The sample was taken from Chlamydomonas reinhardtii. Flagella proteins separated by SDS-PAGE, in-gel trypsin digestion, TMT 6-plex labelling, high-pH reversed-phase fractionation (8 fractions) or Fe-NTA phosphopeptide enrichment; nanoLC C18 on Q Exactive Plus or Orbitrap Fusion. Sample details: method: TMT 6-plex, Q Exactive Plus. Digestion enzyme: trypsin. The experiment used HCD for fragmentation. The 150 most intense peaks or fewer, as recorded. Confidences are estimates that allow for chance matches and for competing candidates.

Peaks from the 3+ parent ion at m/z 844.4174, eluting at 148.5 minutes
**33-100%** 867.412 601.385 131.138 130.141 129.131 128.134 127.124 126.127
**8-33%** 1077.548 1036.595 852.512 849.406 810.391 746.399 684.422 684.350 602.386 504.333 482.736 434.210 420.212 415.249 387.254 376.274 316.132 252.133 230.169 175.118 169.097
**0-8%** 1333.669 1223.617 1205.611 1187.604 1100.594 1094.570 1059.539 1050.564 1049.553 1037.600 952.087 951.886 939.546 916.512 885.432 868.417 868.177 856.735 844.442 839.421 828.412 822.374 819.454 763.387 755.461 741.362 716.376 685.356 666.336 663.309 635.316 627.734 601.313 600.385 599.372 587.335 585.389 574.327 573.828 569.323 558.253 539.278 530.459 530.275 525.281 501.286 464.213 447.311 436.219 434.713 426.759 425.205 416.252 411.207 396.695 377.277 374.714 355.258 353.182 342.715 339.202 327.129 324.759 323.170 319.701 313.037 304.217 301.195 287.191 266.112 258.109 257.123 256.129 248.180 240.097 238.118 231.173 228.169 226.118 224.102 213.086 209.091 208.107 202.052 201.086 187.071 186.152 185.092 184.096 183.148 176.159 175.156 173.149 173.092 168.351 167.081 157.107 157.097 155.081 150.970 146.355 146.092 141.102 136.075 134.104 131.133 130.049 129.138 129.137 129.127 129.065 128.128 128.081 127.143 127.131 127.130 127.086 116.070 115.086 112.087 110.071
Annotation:
126.127 → tag reporter
127.086 → internal-PG-CO
127.124 → tag reporter
127.130 → tag reporter
127.131 → tag reporter
128.128 → tag reporter
128.134 → tag reporter
129.065 → internal-GA
129.127 → tag reporter
129.131 → tag reporter
129.137 → tag reporter
129.138 → tag reporter
130.141 → tag reporter
131.133 → tag reporter
131.138 → tag reporter
141.102 → internal-PA-CO
155.081 → internal-PG
157.097 → internal-PS-CO
167.081 → internal-PS-H2O
169.097 → internal-PA
185.092 → internal-PS
226.118 → internal-QP
230.169 → tag ion
231.173 → tag ion 13C
238.118 → internal-SPA-H2O
256.129 → internal-SPA
257.123 → internal-QQ
287.191 → b1
301.195 → y4++
316.132 → internal-PAM[+15.9949]
327.129 → internal-PGDG
339.202 → internal-PLQ
342.715 → y5-CH4SO++
353.182 → internal-PSPA
374.714 → y5++
376.274 → y1
377.277 → y1 13C
387.254 → a2
415.249 → b2
416.252 → b2 13C
447.311 → y2
504.333 → y3
569.323 → b4
601.385 → y4
602.386 → y4 13C
666.336 → b5-H2O
684.350 → b5
684.422 → y5-CH4SO
685.356 → b5 13C
755.461 → y6-CH4SO
810.391 → b7-H3PO4
819.454 → y6
852.512 → y7-CH4SO
867.412 → b8-H3PO4
868.417 → b8-H3PO4 13C
916.512 → y7
939.546 → y8-CH4SO
1036.595 → y9-CH4SO
1037.600 → y9-CH4SO 13C
1077.548 → b10-H3PO4
1100.594 → y9
1205.611 → b11-H3PO4
1333.669 → b12-H3PO4
Match: [+229.1629]-GQPGDGS[+79.9663]GPLQQPSPAM[+15.9949]PGAK[+229.1629] (prob. 99%)
Elemental formula: C99[13C]8H174N27[15N]2O37PS
Monoisotopic mass: 2530.2293 Da
Precursor mass error: +0.4 ppm
Backbone bonds with an ion: 12 of 20
Organism: Chlamydomonas reinhardtii
Neutral mass: 2530.230 Da
Order taken from the database: P3-G4, G6-Q12, P13-S14